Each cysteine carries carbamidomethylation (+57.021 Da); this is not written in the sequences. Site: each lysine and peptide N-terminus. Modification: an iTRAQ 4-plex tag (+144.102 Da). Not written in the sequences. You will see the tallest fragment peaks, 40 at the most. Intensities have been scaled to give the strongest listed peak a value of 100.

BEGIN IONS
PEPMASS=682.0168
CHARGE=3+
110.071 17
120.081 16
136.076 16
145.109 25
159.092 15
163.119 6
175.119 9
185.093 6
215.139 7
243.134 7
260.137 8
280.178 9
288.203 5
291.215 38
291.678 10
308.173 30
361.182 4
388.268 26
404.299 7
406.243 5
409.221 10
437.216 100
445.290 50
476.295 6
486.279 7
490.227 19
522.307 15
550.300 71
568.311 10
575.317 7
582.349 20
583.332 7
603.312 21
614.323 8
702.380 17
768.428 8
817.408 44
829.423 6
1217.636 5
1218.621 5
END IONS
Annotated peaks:
- y1, 291.215
- y2, 388.268
- y3, 445.290
- y4, 582.349
- y4++, 291.678
- y5, 768.428
- y9++, 614.323
- b1, 260.137
- b2, 361.182
- b3, 490.227
- b4, 603.312
- b5, 702.380
- b6, 817.408
- a4, 575.317
- internal PS, 185.093
- internal EL-CO, 215.139
- internal EL, 243.134
- H immonium, 110.071
- F immonium, 120.081
- W immonium, 159.092
- intact tag, 145.109
Assignment: N[Deamidated]TELVDPSFQWHGPK [99%]
Modifications: deamidation on N1
Backbone bonds with an ion: 11 of 14
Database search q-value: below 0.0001
Protein: Zona pellucida-binding protein 1 (Zpbp, Q62522)
Organism: Mus musculus
Order not shown by the fragments: P7-Q10

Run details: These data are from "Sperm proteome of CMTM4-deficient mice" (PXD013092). organism=Mus musculus. Experimental condition: material: sperm; itraq mix: Cmtm4 knockout and wild type. Protease for the digest: trypsin. Measurements were performed with Q Exactive as the instrument.